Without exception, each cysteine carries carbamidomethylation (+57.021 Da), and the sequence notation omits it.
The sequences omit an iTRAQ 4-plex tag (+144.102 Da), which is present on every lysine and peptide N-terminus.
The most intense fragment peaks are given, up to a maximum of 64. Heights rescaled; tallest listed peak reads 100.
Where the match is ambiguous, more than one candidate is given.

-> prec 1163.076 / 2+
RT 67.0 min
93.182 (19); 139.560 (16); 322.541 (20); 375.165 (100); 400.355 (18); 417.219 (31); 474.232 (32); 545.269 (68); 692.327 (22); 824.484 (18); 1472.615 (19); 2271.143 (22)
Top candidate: DDVAFQIINDELYLDGNAR
Certainty: fairly high, 90%
Runners-up: none found
Modified residues: only the fixed ones
Elemental formula: C99[13C]3H157N26[15N]O35
Theoretical neutral mass: 2324.1406 Da
Matched intensity: 66%
Cleavages seen: 5 of 18
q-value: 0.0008
Neutral mass: 2324.137 Da
Stretches of unproven order: D1-D2, Q6-D15, G16-R19
Peak annotations:
93.182 (19) ?; 139.560 (16) ?; 322.541 (20) ?; 375.165 (100) b2; 400.355 (18) ?; 417.219 (31) y4; 474.232 (32) b3; 545.269 (68) b4; 692.327 (22) b5; 824.484 (18) ?; 1472.615 (19) ?; 2271.143 (22) ?

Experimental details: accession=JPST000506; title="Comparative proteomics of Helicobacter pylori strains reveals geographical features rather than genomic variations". Digestion protease: trypsin.